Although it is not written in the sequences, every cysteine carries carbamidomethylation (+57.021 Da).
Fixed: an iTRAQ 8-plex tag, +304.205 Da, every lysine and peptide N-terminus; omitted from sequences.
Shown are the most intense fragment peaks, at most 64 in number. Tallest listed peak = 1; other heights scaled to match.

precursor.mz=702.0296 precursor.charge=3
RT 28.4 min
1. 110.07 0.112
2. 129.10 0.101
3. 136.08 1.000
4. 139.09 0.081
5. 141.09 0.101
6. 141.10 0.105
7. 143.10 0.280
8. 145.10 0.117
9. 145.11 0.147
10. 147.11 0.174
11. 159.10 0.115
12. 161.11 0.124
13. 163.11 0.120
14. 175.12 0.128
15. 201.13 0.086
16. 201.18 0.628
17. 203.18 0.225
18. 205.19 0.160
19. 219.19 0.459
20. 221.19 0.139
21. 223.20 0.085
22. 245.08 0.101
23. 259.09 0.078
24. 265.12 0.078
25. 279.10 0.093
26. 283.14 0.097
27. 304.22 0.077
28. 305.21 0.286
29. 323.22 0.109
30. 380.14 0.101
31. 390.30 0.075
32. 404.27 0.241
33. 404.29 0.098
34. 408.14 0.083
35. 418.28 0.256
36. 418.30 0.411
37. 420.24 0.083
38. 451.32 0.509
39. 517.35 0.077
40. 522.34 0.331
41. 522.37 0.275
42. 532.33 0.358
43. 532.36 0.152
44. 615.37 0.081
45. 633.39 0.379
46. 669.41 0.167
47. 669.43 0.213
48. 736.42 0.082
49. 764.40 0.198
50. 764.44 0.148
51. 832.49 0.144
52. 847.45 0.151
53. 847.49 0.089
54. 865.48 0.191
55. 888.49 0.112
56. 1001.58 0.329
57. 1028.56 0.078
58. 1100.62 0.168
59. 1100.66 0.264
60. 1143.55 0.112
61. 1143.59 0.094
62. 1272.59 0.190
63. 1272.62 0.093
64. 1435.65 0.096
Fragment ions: y1 451.32; y3 669.43; y4 832.49; b1 418.30; b3 633.39; b4 764.44; b5 865.48; b6 1028.56; b7 1143.55; b8 1272.62; b9 1435.65; b3-H2O 615.37; b5-H2O 847.45; a1 390.30; int(YDE) 408.14; imm Y 136.08
Sequence: INTMTYDEYFAK - 0.99
Mods: only the fixed ones | Elemental formula: C82[13C]14H146N20[15N]2O28S | Cleavages seen: 9 of 11 | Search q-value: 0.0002 | Order not fixed by the main ion series: N2-T3, F10-A11

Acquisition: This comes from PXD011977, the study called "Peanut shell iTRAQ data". Derived from Arachis hypogaea. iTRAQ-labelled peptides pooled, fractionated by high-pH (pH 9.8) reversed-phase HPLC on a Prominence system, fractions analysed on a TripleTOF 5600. Sample details: run type: fraction series; material: shell; extract: high-pH reversed-phase peptide fraction; itraq channels: mixed treatment conditions. The peptides result from digestion with trypsin. What were the spectra measured on? TripleTOF 5600.